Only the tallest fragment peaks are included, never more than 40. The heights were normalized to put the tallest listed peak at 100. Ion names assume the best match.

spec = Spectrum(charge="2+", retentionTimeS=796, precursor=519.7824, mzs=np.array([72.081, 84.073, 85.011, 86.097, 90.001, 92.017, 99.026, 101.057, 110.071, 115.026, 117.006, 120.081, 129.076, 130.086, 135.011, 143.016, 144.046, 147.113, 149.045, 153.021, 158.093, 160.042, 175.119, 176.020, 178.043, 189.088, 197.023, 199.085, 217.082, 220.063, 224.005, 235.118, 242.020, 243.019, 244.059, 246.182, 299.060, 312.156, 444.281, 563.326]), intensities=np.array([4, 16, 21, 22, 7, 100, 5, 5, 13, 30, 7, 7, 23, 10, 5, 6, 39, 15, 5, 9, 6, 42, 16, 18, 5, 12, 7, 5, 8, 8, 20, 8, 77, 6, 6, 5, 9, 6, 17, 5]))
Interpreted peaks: 86.097 [imm L/I] | 444.281 [y4] | 147.113 [y1] | 110.071 [imm H] | 189.088 [a2] | 130.086 [y1-NH3] | 217.082 [b2] | 312.156 [b3-H2O] | 246.182 [y2] | 563.326 [y5-H2O] | 72.081 [imm V]
First choice: DTLQHPTVK (confident)
PTMs: none
Elemental formula: C45H75N13O15
Bond coverage: 4 of 8
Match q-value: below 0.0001
Species: Mus musculus
Observed mass: 1037.550 Da
Stretches of unproven order: D1-T2, L3-H5, P6-T7

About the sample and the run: Species: Mus musculus. Conditions of this sample: strain: C57BL/6J; material: retina; extract: global proteome (no glycan enrichment). Digest: trypsin. Spectrometer: LTQ Orbitrap Velos.